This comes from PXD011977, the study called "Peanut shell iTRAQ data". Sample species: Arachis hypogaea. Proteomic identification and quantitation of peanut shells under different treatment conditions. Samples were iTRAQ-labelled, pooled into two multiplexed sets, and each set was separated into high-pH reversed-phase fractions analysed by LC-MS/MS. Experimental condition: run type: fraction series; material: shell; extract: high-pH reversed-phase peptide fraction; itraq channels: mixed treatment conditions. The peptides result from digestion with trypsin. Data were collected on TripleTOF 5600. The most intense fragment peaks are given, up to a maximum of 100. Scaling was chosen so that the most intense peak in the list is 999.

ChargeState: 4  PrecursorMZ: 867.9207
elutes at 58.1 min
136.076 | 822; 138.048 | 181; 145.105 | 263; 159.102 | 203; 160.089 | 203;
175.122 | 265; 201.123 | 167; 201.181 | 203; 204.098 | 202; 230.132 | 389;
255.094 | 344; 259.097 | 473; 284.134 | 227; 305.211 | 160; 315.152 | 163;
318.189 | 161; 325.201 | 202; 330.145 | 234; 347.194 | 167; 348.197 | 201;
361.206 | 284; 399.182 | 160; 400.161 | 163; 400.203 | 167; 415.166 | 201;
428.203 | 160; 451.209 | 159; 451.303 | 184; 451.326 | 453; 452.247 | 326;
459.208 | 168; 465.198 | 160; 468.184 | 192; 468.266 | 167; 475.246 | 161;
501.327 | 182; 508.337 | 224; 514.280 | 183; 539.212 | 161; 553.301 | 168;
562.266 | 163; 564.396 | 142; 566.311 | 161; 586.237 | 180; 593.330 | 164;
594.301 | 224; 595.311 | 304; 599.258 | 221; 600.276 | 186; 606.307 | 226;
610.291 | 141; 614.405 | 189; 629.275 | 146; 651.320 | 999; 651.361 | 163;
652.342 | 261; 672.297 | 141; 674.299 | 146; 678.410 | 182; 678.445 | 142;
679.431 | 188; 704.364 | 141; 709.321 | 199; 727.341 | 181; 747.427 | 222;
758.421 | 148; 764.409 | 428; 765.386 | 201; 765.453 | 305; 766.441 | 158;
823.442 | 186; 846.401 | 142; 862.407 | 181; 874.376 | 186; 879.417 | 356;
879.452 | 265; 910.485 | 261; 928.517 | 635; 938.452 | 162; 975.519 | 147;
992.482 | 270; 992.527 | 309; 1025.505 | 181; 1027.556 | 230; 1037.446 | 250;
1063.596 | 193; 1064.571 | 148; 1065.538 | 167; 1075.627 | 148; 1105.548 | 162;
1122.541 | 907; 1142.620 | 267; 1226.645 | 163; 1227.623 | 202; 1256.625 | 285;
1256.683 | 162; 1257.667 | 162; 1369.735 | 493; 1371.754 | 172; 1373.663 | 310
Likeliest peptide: (itraq8)-M(ox)LISYVDNLPSGDEAGLFYALDLGGTNFR
Confidence: 0.99
Molecular formula: C149[13C]7H238N37[15N]O49S | Monoisotopic mass: 3467.7226 Da | Explained intensity: 35% | Residues the ladder does not order: P10-L17, Y19-A20, G25-F28
Fragment assignments:
- imm(Y), 136.076
- y(1), 175.122
- intact tag, 305.211
- internal-GGTN, 330.145
- internal-YAL, 348.197
- b(1), 452.247
- internal-SYVD, 465.198
- b(2)-CH4SO, 501.327
- y(5), 594.301
- y(6), 651.320
- b(3), 678.410
- b(4)-H2O, 747.427
- y(7), 764.409
- b(4), 765.453
- y(8)-NH3, 862.407
- y(8), 879.417
- b(5)-H2O, 910.485
- b(5), 928.517
- y(9)-NH3, 975.519
- y(9), 992.527
- b(6), 1027.556
- b(7), 1142.620
- y(11), 1226.645
- b(8), 1256.625
- b(9), 1369.735
- y(12), 1373.663